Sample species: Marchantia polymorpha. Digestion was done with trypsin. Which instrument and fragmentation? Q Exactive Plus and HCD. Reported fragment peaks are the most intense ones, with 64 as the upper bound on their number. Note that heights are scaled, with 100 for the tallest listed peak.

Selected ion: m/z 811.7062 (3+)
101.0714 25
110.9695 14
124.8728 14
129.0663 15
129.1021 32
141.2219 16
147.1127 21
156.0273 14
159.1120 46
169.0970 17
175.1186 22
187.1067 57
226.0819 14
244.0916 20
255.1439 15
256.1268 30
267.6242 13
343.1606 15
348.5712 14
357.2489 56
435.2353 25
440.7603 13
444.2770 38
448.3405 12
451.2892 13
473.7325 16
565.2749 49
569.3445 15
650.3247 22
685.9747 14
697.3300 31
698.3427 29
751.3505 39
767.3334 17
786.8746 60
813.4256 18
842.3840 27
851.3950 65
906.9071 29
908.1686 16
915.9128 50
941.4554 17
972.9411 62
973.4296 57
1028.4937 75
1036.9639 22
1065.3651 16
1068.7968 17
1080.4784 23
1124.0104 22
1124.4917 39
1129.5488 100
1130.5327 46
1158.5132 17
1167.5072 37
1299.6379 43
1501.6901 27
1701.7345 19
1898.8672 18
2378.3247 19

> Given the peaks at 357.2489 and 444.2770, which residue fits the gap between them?
A gap of 87.0281 fits serine (S), residue mass 87.0320.

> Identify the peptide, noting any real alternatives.
VSSSQNEEASDGITSEGSSHSPLK (99%)

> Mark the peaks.
147.1127 is y1 | 357.2489 is y3 | 444.2770 is y4 | 941.4554 is y9 | 1028.4937 is y10 | 1129.5488 is y11 | 565.2749 is y11++ | 1299.6379 is y13 | 650.3247 is y13++ | 1501.6901 is y15 | 751.3505 is y15++ | 786.8746 is y16++ | 851.3950 is y17++ | 915.9128 is y18++ | 972.9411 is y19++ | 1036.9639 is y20++ | 1080.4784 is y21++ | 1124.0104 is y22++ | 1167.5072 is y23++ | 187.1067 is b2 | 129.1021 is y1-H2O | 842.3840 is y17-H2O++ | 906.9071 is y18-H2O++ | 1158.5132 is y23-H2O++ | 169.0970 is b2-H2O | 256.1268 is b3-H2O | 343.1606 is b4-H2O | 159.1120 is a2 | 226.0819 is int. NE-H2O | 244.0916 is int. NE | 435.2353 is int. HSPL | 101.0714 is Q immonium

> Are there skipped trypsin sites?
It has none.

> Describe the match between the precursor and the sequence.
The calculated m/z is 811.7052, so the error is +1.2 ppm.